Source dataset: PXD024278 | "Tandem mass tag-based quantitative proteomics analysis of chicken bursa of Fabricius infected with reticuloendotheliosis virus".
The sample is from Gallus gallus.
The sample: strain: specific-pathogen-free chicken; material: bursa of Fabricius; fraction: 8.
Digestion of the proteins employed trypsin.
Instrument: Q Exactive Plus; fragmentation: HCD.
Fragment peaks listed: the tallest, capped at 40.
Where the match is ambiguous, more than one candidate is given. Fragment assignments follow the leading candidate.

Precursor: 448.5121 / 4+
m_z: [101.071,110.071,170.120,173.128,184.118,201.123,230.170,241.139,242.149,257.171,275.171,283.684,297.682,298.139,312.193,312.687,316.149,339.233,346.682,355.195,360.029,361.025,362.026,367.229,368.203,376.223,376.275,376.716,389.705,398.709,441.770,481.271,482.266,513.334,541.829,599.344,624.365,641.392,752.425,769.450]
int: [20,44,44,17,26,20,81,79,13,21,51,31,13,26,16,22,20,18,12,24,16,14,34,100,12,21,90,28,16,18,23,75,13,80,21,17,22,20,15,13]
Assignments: 376.275 y1; 513.334 y2; 257.171 y2++; 641.392 y3; 769.450 y4; 441.770 y5++; 541.829 y7++; 599.344 y8++; 367.229 b1; 184.118 b1++; 481.271 b2; 241.139 b2++; 297.682 b3++; 355.195 b4++; 398.709 b5++; 624.365 y3-NH3; 312.687 y3-NH3++; 752.425 y4-NH3; 376.716 y4-NH3++; 346.682 b4-NH3++; 389.705 b5-H2O++; 339.233 a1; 173.128 int(SL-CO); 201.123 int(SL); 242.149 int(LQ); 298.139 int(LDS-H2O); 316.149 int(LDS); 101.071 imm Q; 110.071 imm H; 230.170 whole tag
Candidates: {"(+229.16)-HNLDSLLQQHK(+229.16)": "99%"}
PTMs: a TMT 6/10/11-plex tag on the N-terminus and a TMT 6/10/11-plex tag on K11 | Molecular formula: C73[13C]8H133N21[15N]2O22 | Precursor error: -0.7 ppm | Backbone bonds with an ion: 10 of 10 | Organism: Gallus gallus | Order not fixed by the main ion series: none